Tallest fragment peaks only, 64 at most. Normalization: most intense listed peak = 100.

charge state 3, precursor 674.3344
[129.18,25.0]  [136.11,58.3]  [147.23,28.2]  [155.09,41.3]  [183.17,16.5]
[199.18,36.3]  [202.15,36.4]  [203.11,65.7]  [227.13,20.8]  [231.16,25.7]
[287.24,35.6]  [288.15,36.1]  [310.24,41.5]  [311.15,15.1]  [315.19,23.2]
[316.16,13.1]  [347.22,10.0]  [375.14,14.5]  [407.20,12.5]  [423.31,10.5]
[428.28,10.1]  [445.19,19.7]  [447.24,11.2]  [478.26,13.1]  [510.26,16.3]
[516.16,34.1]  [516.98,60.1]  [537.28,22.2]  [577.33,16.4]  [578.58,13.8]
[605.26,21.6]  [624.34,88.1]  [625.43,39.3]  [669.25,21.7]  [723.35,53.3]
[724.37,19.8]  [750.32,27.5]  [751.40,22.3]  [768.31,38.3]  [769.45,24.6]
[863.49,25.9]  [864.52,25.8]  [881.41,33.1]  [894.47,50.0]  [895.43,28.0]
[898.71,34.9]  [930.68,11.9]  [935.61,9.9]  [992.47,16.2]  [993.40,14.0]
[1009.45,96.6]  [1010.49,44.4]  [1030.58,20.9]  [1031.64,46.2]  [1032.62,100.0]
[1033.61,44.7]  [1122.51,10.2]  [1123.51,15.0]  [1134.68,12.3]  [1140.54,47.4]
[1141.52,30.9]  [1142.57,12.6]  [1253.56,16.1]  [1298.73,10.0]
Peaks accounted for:
* 147.23 = y1 +K
* 310.24 = y2 +Y
* 423.31 = y3 +I
* 537.28 = y4 +N
* 624.34 = y5 +S
* 723.35 = y6 +V
* 894.47 = y8 +GN
* 1009.45 = y9 +D
* 1140.54 = y10 +M
* 1253.56 = y11 +L
* 231.16 = b2 +VM
* 288.15 = b3 +G
* 605.26 = b6 +FGL
* 768.31 = b7 +Y
* 881.41 = b8 +L
* 1298.73 = b12
* 129.18 = y1-H2O
* 992.47 = y9-NH3
* 1123.51 = y10-NH3
* 750.32 = b7-H2O
* 863.49 = b8-H2O
* 203.11 = a2
* 407.20 = a4
* 577.33 = a6
* 136.11 = imm. Y
* 625.43 = y5 13C
* 724.37 = y6 13C
* 769.45 = b7 13C
* 895.43 = y8 13C
* 1010.49 = y9 13C
* 1141.52 = y10 13C
Peptide call: VMGFGLYLMDGNVSNIYK (prob. 0.99)
Modified residues: none
Molecular formula: C92H141N21O26S2
Share of listed intensity explained: 56%
Cleavages seen: 13 of 17
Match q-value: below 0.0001
Protein's organism: Mus musculus
Observed mass: 2019.981 Da

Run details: Biological source: Mus musculus. Recorded for this sample: strain: Swiss; material: brain synaptic membrane fraction; time: postnatal day 15. The enzyme used for digestion was trypsin. Instrument: Orbitrap Fusion, HCD. Fragment m/z values are accurate only to about 0.5.